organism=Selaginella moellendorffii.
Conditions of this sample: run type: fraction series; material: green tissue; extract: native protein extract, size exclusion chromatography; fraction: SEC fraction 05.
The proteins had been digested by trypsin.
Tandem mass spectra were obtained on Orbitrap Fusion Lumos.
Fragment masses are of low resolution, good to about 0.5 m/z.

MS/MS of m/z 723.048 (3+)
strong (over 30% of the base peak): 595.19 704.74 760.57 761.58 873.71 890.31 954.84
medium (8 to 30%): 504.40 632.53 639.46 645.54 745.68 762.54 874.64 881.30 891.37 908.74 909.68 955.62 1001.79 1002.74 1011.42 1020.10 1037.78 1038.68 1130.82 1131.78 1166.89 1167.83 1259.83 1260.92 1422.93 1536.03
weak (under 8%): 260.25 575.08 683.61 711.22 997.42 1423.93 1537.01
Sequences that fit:
  RLEFVDIQEEYIKDELK, near certain
Modified residues: none | Monoisotopic mass: 2166.1208 Da | Share of listed intensity explained: 81% | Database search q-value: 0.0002 | Measured neutral mass: 2166.122 Da
Peak labels: y2 = 260.25, y4 = 504.40, y9-H2O++ = 575.08, y5 = 632.53, b5 = 645.54, y11++ = 704.74, y6 = 745.68, b6 = 760.57, b7 = 873.71, b7 iso1 = 874.64, b14-H2O++ = 881.30, b14++ = 890.31, y7 = 908.74, y7 iso1 = 909.68, b15++ = 954.84, y16-H2O++ = 997.42, b8 = 1001.79, b8 iso1 = 1002.74, b16++ = 1011.42, y8 = 1037.78, y8 iso1 = 1038.68, b9 = 1130.82, b9 iso1 = 1131.78, y9 = 1166.89, y9 iso1 = 1167.83, b10 = 1259.83, b10 iso1 = 1260.92, b11 = 1422.93, b11 iso1 = 1423.93, b12 = 1536.03, b12 iso1 = 1537.01